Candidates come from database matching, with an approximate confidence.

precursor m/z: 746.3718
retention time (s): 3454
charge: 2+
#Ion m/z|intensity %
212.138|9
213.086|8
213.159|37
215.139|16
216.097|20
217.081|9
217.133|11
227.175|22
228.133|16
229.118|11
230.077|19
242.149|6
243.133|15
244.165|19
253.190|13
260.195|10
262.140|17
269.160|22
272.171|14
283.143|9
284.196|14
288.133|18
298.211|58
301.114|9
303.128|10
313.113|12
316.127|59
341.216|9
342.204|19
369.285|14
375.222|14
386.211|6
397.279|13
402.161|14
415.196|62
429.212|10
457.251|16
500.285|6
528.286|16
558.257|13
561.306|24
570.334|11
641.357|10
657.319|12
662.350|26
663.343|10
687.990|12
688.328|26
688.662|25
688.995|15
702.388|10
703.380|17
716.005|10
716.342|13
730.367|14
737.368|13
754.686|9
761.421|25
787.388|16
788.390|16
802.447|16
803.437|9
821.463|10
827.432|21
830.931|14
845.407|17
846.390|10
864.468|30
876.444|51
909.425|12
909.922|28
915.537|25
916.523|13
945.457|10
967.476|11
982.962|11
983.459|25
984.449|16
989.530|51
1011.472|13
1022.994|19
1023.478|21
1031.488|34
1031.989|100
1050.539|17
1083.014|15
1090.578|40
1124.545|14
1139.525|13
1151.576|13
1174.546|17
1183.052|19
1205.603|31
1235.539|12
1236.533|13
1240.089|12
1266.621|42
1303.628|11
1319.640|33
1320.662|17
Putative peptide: TANDTLDVTWLDK [0.99]
Mods: none | Formula: C65H102N16O24 | Calculated monoisotopic mass: 1490.7253 Da | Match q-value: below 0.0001 | Source protein: Uncharacterized protein (PHATRDRAFT_46418, B7G152) | Neutral mass: 1490.729 Da | Stretches of unproven order: T1-A2, D12-K13
What each peak is: y2 = 262.140, y3 = 375.222, b4 = 402.161, y4 = 561.306, y5 = 662.350, p-H2O++ = 737.368, y6 = 761.421, y7 = 876.444, y8 = 989.530, y9 = 1090.578, y10 = 1205.603, y11 = 1319.640

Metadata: Species sampled: Phaeodactylum tricornutum. Recorded for this sample: material: cells. The protease here was trypsin. Instrument used: Q Exactive Plus.